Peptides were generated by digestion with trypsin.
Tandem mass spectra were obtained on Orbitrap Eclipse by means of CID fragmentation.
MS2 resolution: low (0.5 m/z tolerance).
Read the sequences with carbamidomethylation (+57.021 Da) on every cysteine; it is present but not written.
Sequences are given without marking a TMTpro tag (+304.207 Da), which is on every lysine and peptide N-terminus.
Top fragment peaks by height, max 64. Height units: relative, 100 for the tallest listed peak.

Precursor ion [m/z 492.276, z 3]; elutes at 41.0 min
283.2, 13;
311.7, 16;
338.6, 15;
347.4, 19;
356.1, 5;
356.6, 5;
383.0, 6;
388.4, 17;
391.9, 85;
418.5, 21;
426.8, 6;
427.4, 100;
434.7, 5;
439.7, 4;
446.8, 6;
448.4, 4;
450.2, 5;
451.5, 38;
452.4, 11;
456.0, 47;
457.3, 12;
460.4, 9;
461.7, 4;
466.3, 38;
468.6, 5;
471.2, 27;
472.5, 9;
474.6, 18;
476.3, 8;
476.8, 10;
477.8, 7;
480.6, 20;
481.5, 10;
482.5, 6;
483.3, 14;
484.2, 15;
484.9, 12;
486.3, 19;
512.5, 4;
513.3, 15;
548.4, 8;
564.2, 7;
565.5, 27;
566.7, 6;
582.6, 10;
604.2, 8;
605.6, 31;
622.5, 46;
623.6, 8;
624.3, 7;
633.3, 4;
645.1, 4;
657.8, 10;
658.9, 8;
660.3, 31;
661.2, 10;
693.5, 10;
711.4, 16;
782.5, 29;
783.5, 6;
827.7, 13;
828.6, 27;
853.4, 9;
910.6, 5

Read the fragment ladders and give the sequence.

Since the precursor at m/z 492.276 has charge 3+, its neutral mass is 1473.806 Da.

The y ions, taken from the C-terminus, build up from water plus a proton (19.018):
y1 451.5: +432.5 = K(+304.21)
y2 565.5: +114.0 = N
y3 622.5: +57.0 = G
y4 693.5: +71.0 = A
Interval from the last y ion to the full peptide (MH+): 781.3 = an unread stretch

With a proton (1.007) as the starting point, the b ladder from the N-terminus reads:
b2 582.6: +581.6 = perhaps N + Y, after taking off the terminal +304.21 (order unknown)
b3 711.4: +128.8 = E
b4 782.5: +71.1 = A
b5 853.4: +70.9 = A
b6 910.6: +57.2 = G
The gap from the last b ion to the whole peptide (MH+, less water) is 546.2, which corresponds to perhaps K(+304.21) + N (order unknown)

From these steps alone: (581.6 Da)EAAGNK.

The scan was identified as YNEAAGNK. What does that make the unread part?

581.6: [TMTpro]-YN, 581.313 by calculation
Its calculated mass is 1473.807 Da, and the precursor gives 1473.806.

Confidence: high, 99%
Peak labels:
347.4 → y4(2+)
391.9 → b4(2+)
418.5 → b5-H2O(2+)
427.4 → b5(2+)
451.5 → y1
452.4 → y1 13C
456.0 → b6(2+)
548.4 → y2-NH3
565.5 → y2
566.7 → y2 13C
582.6 → b2
622.5 → y3
623.6 → y3 13C
693.5 → y4
711.4 → b3
782.5 → b4
783.5 → b4 13C
853.4 → b5
910.6 → b6